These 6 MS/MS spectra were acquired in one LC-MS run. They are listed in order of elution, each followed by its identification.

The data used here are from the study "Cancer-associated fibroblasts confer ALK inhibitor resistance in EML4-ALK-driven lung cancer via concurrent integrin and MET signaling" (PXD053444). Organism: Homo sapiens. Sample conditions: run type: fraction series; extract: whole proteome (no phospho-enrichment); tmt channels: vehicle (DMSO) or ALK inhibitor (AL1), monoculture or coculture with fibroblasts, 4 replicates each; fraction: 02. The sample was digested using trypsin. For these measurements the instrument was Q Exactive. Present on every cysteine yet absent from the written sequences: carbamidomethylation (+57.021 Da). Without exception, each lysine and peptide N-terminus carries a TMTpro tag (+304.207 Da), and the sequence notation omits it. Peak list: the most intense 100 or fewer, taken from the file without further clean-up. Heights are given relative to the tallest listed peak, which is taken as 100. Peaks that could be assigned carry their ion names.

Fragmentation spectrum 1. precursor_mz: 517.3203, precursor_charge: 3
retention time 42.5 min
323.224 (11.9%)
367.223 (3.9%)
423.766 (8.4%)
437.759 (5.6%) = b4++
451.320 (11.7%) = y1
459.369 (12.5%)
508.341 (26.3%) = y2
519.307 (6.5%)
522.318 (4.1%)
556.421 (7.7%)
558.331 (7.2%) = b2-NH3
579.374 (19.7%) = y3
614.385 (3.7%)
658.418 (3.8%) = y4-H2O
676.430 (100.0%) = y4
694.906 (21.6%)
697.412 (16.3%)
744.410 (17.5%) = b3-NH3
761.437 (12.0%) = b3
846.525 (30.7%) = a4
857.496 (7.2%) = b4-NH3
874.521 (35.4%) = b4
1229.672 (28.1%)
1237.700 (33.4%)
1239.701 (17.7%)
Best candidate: RNWIPAGK
Match probability: 0.99
Modified residues: only the fixed ones
Calculated monoisotopic mass: 1548.9386 Da
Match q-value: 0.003
Protein: Homer protein homolog 3 (HOMER3, Q9NSC5)
Residues: 25-32

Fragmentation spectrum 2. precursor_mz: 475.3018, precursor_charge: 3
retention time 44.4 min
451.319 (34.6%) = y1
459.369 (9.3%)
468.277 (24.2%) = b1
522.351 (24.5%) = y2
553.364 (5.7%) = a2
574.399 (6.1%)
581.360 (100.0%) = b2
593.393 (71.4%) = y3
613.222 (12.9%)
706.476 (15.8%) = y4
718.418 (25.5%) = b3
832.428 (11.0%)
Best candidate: YLHLAAK
Match probability: 0.99
Modified residues: only the fixed ones
Calculated monoisotopic mass: 1422.8844 Da
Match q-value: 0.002
Protein: ATP-dependent RNA helicase DHX29 (DHX29, Q7Z478)
Residues: 264-270

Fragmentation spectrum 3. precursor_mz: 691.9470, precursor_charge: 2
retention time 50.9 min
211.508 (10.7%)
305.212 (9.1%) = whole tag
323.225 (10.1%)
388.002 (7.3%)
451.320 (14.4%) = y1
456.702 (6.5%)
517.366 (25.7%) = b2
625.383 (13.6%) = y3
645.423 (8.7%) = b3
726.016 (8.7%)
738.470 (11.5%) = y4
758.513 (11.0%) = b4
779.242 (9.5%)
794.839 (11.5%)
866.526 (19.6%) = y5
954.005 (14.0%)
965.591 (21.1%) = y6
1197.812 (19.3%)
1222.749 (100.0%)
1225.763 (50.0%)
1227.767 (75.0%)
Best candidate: LVQLSSK
Match probability: 0.99
Modified residues: only the fixed ones
Calculated monoisotopic mass: 1381.8790 Da
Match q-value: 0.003
Protein: Epidermal growth factor receptor kinase substrate 8-like protein 2 (EPS8L2, Q9H6S3)
Residues: 78-84

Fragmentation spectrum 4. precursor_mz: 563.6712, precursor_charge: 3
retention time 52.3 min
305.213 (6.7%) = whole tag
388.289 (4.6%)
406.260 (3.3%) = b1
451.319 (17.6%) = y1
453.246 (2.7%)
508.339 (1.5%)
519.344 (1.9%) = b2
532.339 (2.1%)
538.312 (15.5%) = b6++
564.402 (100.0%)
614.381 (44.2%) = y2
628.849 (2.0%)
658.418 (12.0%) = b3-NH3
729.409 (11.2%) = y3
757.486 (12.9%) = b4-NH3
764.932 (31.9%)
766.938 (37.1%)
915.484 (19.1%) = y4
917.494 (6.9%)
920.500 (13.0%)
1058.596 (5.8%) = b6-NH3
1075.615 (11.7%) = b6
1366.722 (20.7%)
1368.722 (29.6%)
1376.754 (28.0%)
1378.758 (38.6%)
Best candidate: TLRVWDYK
Match probability: 0.99
Modified residues: only the fixed ones
Calculated monoisotopic mass: 1687.9907 Da
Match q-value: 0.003
Protein: Platelet-activating factor acetylhydrolase IB subunit beta (PAFAH1B1, P43034)
Residues: 361-368

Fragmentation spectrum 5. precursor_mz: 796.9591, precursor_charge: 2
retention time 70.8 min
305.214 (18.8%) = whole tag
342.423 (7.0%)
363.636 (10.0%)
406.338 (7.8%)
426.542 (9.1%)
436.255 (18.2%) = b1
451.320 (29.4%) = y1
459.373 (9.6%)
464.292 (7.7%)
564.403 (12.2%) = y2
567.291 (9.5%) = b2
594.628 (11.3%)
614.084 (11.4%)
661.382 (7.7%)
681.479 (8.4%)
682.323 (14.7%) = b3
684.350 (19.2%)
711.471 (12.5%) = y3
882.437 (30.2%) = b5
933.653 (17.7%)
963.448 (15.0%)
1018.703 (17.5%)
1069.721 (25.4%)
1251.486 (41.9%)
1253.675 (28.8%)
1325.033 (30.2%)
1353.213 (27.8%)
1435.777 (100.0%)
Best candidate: MMDSLFLK
Match probability: 0.99
Modified residues: only the fixed ones
Calculated monoisotopic mass: 1591.8963 Da
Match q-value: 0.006
Protein: U3 small nucleolar ribonucleoprotein protein MPP10 (MPHOSPH10, O00566)
Residues: 499-506

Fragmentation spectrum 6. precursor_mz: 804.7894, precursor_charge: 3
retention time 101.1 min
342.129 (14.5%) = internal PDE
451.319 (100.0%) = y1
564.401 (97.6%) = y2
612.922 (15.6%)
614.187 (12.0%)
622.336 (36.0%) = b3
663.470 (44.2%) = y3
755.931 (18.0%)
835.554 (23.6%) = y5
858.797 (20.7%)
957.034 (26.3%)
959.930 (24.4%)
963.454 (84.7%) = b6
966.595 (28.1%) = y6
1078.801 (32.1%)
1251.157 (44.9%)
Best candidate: DTTPDELLSAVMTAVLK
Match probability: 0.90
Modified residues: only the fixed ones
Calculated monoisotopic mass: 2411.3479 Da
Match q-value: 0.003
Protein: 3-ketoacyl-CoA thiolase, peroxisomal (ACAA1, P09110)
Residues: 58-74